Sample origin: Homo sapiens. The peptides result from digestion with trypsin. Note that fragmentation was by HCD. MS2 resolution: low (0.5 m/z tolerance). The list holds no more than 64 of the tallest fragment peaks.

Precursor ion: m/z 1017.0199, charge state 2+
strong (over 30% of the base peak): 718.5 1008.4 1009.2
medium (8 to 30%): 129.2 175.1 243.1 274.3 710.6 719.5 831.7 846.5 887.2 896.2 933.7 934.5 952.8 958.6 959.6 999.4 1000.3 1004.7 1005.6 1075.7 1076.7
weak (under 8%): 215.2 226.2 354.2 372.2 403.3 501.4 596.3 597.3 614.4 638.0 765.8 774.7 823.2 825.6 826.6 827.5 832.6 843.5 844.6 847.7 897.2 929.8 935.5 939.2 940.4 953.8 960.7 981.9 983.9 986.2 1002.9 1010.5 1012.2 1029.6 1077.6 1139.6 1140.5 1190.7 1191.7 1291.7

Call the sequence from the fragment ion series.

From precursor m/z 1017.0199 and charge 2+, the neutral mass comes to 2032.025 Da.

y ions read from the C-terminal end; the starting point is water plus a proton (19.018):
y1 175.1: +156.1 = R
y2 274.3: +99.2 = V
y3 403.3: +129.0 = E
y ion 718.5: +315.2 = perhaps E + W (order unknown)
y ion 846.5: +128.0 = K/Q
y ion 933.7: +87.2 = S
y ion 1004.7: +71.0 = A
y ion 1075.7: +71.0 = A
y ion 1190.7: +115.0 = D
y ion 1291.7: +101.0 = T
Subtracting the last y ion from MH+: 741.3 = an unread stretch

b series from the N-terminal end, starting value H+ (1.007):
b2 243.1: +242.1 = perhaps E + L/I, or K/Q + N (order unknown)
b3 372.2: +129.1 = E
b5 614.4: +242.2 = perhaps E + L/I, or K/Q + N (order unknown)
b7 843.5: +229.1 = perhaps D + N, or K/Q + T (order unknown)
b8 958.6: +115.1 = D
b9 1029.6: +71.0 = A

From b 614.4, y 1291.7 and the neutral mass: 127.9 = K/Q

Result: {242.1}E{242.2}(K/Q)TDAAS(K/Q){315.2}EVR, incomplete where a mass is shown.

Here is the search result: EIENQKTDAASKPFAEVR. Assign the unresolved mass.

- EI: calculated 242.127, observed 242.1
- NQ: calculated 242.102, observed 242.2
- PFA: calculated 315.158, observed 315.2
Calculated mass 2032.023 Da; observed 2032.025 Da.

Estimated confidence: 0.99
Fragment ions: 1008.4 precursor-H2O²⁺, 718.5 y6, 1075.7 y10, 831.7 y15²⁺, 896.2 y16²⁺, 719.5 y6 iso1, 1004.7 y9, 274.3 y2, 933.7 y8, 1076.7 y10 iso1, 710.6 y13²⁺, 175.1 y1, 1005.6 y9 iso1, 958.6 b8, 887.2 y16-H2O²⁺, 952.8 y17²⁺, 846.5 y7, 934.5 y8 iso1, 243.1 b2, 959.6 b8 iso1, 614.4 b5, 774.7 y14²⁺, 940.4 b8-H2O, 843.5 b7, 1291.7 y12, 826.6 b7-NH3, 847.7 y7 iso1, 354.2 b3-H2O, 1190.7 y11, 372.2 b3, 825.6 b7-H2O, 1191.7 y11 iso1, 226.2 b2-NH3, 1029.6 b9, 403.3 y3, 215.2 a2, 596.3 b5-H2O